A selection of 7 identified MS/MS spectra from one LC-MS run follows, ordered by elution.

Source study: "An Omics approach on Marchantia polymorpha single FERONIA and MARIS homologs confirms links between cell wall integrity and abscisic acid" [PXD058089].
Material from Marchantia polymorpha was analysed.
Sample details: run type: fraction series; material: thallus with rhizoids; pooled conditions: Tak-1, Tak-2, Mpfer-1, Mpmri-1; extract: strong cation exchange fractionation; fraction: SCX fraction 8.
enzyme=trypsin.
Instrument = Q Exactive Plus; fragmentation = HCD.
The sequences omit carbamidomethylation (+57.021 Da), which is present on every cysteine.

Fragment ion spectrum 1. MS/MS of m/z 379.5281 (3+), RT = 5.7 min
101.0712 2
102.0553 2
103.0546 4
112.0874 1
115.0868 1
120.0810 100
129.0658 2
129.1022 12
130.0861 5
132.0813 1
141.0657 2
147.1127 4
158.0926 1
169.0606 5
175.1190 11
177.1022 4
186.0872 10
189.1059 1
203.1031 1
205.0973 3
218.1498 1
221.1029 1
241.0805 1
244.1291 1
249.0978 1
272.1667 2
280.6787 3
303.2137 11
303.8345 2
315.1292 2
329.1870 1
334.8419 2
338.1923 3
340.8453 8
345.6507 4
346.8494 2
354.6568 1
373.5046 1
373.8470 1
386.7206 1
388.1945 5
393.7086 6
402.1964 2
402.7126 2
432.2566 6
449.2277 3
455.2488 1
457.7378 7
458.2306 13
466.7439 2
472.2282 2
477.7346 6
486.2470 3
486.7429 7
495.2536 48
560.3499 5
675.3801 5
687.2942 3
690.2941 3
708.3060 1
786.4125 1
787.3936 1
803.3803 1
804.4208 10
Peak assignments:
- y1+ +R, 175.12
- y2+ +K, 303.21
- y3+ +E, 432.26
- y4+ +K, 560.35
- y4++, 280.68
- y5+ +D, 675.38
- y5++, 338.19
- y6+ +E, 804.42
- y6++, 402.71
- y7++ +Q, 466.74
- y8++ +G, 495.25
- b2+ +FG, 205.10
- y1-NH3+, 158.09
- y4-NH3++, 272.17
- y5-H2O++, 329.19
- y6-H2O+, 786.41
- y6-NH3+, 787.39
- y6-H2O++, 393.71
- y7-H2O++, 457.74
- y7-NH3++, 458.23
- y8-H2O++, 486.25
- y8-NH3++, 486.74
- a2+, 177.10
- internal GQ, 186.09
- internal DK, 244.13
- internal GQE, 315.13
- imm Q, 101.07
- imm E, 102.06
- imm R-NH3, 112.09
- imm F, 120.08
Interpretation: FGQEDKEKR
ID confidence: confident, 99%
Alternative assignments: none in contention
PTMs: none
Elemental formula: C48H77N15O17
Theoretical neutral mass: 1135.5622 Da
Bond coverage: 8 of 8
Observed mass: 1135.562 Da

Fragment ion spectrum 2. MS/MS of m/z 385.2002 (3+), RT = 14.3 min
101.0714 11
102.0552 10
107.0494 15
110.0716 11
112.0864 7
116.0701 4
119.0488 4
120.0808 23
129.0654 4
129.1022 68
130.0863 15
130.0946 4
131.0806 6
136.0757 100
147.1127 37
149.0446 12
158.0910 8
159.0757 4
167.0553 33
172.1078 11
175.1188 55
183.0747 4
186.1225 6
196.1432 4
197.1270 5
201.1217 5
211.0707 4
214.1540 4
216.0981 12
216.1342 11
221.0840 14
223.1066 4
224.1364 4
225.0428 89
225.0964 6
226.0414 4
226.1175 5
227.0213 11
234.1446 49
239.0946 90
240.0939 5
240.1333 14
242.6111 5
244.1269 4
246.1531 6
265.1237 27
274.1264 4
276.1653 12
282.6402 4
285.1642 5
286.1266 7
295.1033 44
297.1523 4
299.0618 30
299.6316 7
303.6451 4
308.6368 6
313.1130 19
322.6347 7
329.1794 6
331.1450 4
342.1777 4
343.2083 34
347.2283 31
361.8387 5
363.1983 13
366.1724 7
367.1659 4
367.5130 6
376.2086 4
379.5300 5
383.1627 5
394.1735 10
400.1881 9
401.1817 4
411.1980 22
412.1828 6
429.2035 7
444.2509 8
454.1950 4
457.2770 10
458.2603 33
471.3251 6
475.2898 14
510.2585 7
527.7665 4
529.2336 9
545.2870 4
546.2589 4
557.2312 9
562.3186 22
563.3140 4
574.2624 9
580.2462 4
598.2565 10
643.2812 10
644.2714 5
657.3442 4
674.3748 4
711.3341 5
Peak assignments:
- y1+ +K, 147.11
- y2+ +S, 234.14
- y3+ +L, 347.23
- y4+ +Q, 475.29
- y5+ +S, 562.32
- y6++ +Y, 363.20
- y1-H2O+, 129.10
- y1-NH3+, 130.09
- y2-H2O+, 216.13
- y4-H2O+, 457.28
- y4-NH3+, 458.26
- y5-NH3+, 545.29
- b2-H2O+, 240.13
- b3-H2O+, 297.15
- b4-H2O+, 411.20
- b4-NH3+, 412.18
- b5-H2O+, 574.26
- a1+, 102.06
- internal SQL, 329.18
- imm Q, 101.07
- imm Y, 136.08
Interpretation: EKGNYSQLSK
ID confidence: confident, 99%
Alternative assignments: none in contention
PTMs: none
Elemental formula: C49H80N14O18
Theoretical neutral mass: 1152.5775 Da
Bond coverage: 6 of 9
Observed mass: 1152.579 Da

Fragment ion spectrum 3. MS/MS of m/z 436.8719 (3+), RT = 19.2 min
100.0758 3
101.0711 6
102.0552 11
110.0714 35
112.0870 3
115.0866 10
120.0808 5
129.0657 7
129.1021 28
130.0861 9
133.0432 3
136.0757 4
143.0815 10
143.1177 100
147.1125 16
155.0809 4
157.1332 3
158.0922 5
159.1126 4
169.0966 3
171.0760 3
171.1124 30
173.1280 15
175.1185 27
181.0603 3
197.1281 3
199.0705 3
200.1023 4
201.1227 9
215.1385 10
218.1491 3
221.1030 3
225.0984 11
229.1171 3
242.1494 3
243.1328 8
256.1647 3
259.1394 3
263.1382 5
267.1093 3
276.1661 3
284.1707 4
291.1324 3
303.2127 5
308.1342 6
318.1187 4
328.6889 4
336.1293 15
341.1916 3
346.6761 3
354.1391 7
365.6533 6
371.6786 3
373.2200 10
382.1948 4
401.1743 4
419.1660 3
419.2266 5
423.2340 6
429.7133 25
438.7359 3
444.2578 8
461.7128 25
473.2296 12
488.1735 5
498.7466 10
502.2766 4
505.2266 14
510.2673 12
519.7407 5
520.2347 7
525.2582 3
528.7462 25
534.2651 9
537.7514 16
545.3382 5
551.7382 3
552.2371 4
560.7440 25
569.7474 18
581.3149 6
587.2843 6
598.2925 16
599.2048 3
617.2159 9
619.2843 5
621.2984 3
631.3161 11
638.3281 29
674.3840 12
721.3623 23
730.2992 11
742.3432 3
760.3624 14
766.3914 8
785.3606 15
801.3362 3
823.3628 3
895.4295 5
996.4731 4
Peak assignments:
- y1+ +R, 175.12
- y2+ +T, 276.17
- y3+ +F, 423.23
- y4+ +S, 510.27
- y5+ +Q, 638.33
- y6+ +M[+15.9949], 785.36
- y7++ +H, 461.71
- y8++ +S, 505.23
- y9++ +E, 569.75
- y10++ +V, 619.28
- b2+ +AV, 171.11
- y1-NH3+, 158.09
- y2-NH3+, 259.14
- y5-NH3+, 621.30
- y6-CH4SO+, 721.36
- y7-CH4SO++, 429.71
- y8-CH4SO++, 473.23
- y9-CH4SO++, 537.75
- y9-H2O++, 560.74
- y10-CH4SO++, 587.28
- a2+, 143.12
- internal ESH-H2O, 336.13
- internal ESH, 354.14
- imm Q, 101.07
- imm E, 102.06
- imm H, 110.07
- imm R-NH3, 112.09
- imm F, 120.08
Interpretation: AVESHM[+15.9949]QSFTR
ID confidence: confident, 99%
Alternative assignments: none in contention
PTMs: oxidation on M6
Elemental formula: C54H85N17O19S
Theoretical neutral mass: 1307.5928 Da
Bond coverage: 10 of 10
Observed mass: 1307.594 Da

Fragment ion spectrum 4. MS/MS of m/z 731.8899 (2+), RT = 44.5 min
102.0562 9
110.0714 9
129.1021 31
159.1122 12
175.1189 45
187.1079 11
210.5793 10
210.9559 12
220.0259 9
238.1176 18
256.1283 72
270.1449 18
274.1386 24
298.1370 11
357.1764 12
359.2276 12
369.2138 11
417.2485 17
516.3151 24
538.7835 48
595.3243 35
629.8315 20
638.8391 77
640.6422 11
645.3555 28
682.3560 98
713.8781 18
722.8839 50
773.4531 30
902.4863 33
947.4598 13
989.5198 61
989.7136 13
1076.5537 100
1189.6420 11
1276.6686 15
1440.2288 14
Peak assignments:
- y1+ +R, 175.12
- y3+ +LE, 417.25
- y4+ +V, 516.32
- y5+ +E, 645.36
- y6+ +K, 773.45
- y7+ +E, 902.49
- y8+ +S, 989.52
- y9+ +S, 1076.55
- y9++, 538.78
- y10+ +L, 1189.64
- y10++, 595.32
- y11+ +S, 1276.67
- y11++, 638.84
- y12++ +S, 682.36
- b2+ +VS, 187.11
- b3+ +S, 274.14
- b9+, 947.46
- y11-H2O++, 629.83
- b3-H2O+, 256.13
- b4-H2O+, 369.21
- a2+, 159.11
- precursor-H2O++, 722.88
- imm E, 102.06
Interpretation: VSSLSSEKEVLER
ID confidence: confident, 99%
Alternative assignments: none in contention
PTMs: none
Elemental formula: C61H107N17O24
Theoretical neutral mass: 1461.7675 Da
Bond coverage: 11 of 12
Observed mass: 1461.765 Da

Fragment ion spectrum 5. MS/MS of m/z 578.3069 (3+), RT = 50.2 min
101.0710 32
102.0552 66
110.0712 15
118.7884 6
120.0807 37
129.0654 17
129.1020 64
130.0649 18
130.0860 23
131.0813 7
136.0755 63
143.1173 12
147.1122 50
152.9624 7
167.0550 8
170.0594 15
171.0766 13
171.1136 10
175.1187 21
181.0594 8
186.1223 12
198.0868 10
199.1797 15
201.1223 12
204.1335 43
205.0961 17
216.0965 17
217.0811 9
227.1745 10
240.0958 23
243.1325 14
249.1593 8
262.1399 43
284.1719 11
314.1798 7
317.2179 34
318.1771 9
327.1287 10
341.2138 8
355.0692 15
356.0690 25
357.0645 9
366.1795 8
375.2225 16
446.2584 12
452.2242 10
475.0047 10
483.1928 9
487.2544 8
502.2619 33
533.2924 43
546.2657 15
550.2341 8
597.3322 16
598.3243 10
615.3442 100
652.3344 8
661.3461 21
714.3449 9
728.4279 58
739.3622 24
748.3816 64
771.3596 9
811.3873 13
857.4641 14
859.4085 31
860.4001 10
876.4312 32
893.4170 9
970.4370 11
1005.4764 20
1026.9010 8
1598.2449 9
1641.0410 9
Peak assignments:
- y1+ +K, 147.11
- y2+ +G, 204.13
- y3+ +L, 317.22
- y4+ +E, 446.26
- y5+ +S, 533.29
- y6+ +Q, 661.35
- y7+ +S, 748.38
- y8+ +Q, 876.43
- y9+ +E, 1005.48
- b5+, 502.26
- b6+ +L, 615.34
- b7+ +L, 728.43
- b8+ +E, 857.46
- y1-H2O+, 129.10
- y1-NH3+, 130.09
- y2-H2O+, 186.12
- y7-NH3++, 366.18
- y8-NH3+, 859.41
- b6-H2O+, 597.33
- b6-NH3+, 598.32
- internal LG-CO, 143.12
- internal LG, 171.11
- internal NT-H2O, 198.09
- internal LL-CO, 199.18
- internal NT, 216.10
- internal SE, 217.08
- internal LL, 227.17
- internal LE, 243.13
- imm Q, 101.07
- imm E, 102.06
Interpretation: KNTSALLEQSQSELGK
ID confidence: confident, 99%
Alternative assignments: none in contention
PTMs: none
Elemental formula: C72H125N21O28
Theoretical neutral mass: 1731.9003 Da
Bond coverage: 11 of 15
Observed mass: 1731.899 Da

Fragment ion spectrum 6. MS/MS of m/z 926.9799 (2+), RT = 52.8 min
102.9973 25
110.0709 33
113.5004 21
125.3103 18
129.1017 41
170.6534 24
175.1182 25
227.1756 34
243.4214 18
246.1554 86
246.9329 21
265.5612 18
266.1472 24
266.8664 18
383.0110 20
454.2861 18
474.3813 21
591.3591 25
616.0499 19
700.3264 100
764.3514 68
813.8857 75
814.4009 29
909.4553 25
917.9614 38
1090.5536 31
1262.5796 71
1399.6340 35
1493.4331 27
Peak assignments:
- y1+ +R, 175.12
- y2+ +A, 246.16
- y11+, 1090.55
- y13+ +GD, 1262.58
- y14+ +H, 1399.63
- y14++, 700.33
- y16++ +GA, 764.35
- y17++ +V, 813.89
- b2+ +LL, 227.18
- b6+, 591.36
- y8-NH3+, 814.40
- precursor-H2O++, 917.96
- imm H, 110.07
Interpretation: LLVGAHGDASTTAQGLDAR
ID confidence: probable, 90%
Alternative assignments: none in contention
PTMs: none
Elemental formula: C77H129N25O28
Theoretical neutral mass: 1851.9439 Da
Bond coverage: 7 of 18
Observed mass: 1851.945 Da

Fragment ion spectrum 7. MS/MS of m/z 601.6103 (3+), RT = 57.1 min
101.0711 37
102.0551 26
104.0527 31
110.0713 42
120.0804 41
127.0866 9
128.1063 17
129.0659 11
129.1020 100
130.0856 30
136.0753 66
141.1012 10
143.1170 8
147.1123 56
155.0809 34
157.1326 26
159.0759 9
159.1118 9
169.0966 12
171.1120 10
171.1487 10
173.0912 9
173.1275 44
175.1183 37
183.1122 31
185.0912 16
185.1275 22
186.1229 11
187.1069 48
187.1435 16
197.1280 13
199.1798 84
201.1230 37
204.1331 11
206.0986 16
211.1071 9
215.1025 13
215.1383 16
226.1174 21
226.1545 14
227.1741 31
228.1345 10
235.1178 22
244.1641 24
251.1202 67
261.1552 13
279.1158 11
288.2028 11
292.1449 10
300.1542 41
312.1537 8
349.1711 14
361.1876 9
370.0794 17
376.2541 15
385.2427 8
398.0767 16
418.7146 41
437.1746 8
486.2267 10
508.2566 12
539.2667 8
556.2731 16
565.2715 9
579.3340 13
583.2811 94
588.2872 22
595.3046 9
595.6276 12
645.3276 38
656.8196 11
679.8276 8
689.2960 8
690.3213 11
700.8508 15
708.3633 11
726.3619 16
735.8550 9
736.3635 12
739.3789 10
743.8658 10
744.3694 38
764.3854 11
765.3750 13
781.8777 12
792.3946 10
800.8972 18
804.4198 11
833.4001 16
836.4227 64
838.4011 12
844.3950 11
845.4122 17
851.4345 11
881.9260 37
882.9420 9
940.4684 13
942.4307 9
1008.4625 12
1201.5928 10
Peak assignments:
- y1+ +K, 147.11
- y3+ +SD, 349.17
- y4+ +H, 486.23
- y5+ +P, 583.28
- y5++, 292.14
- y7+ +GV, 739.38
- y8+ +P, 836.42
- y8++, 418.71
- y10+ +GD, 1008.46
- b2+ +MF, 279.12
- y1-H2O+, 129.10
- y1-NH3+, 130.09
- y5-H2O+, 565.27
- y7-H2O++, 361.19
- a2+, 251.12
- internal GPA, 226.12
- internal PHSD, 437.17
- imm Q, 101.07
- imm M, 104.05
- imm H, 110.07
- imm F, 120.08
- imm Y, 136.08
Interpretation: MFGPAYQGDPGVPHSDK
ID confidence: confident, 99%
Alternative assignments: none in contention
PTMs: none
Elemental formula: C80H115N21O25S
Theoretical neutral mass: 1801.8094 Da
Bond coverage: 8 of 16
Observed mass: 1801.809 Da